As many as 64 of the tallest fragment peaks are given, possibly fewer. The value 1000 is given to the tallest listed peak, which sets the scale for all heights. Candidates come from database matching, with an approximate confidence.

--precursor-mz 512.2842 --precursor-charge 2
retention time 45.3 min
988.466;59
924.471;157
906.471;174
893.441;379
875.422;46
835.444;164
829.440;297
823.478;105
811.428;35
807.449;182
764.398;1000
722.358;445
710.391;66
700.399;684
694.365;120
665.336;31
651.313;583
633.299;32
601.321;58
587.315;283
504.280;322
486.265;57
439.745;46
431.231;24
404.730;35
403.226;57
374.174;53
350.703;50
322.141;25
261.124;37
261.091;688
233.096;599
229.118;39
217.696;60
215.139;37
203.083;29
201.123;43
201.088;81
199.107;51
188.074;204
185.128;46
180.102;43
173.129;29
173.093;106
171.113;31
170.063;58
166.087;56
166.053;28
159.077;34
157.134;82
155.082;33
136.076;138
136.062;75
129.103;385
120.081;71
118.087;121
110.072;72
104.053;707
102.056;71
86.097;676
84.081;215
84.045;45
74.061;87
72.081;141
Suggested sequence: AELDRHLAV [0.90]
Molecular formula: C44H74N14O14; Error: +2.9 ppm; Bond coverage: 5 of 8; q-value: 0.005; Protein's organism: Homo sapiens; Precursor neutral mass: 1022.554 Da; Stretches of unproven order: A1-E2, D4-H6
Fragment ions: immonium V at 72.081, immonium E-H2O at 84.045, immonium L/I at 86.097, immonium E at 102.056, immonium H at 110.072, y1 at 118.087, y2-H2O at 171.113, a2 at 173.093, b2 at 201.088, a6 at 694.365, y6 at 710.391, b6 at 722.358, a7 at 807.449, y7 at 823.478, b7 at 835.444, b8 at 906.471

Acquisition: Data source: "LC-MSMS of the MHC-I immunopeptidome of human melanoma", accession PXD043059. Organism of origin: Homo sapiens. Recorded for this sample: extract: MHC class I immunoprecipitated peptides. Take into account that no protease digestion was applied to these peptides. Mass spectrometer used: orbitrap.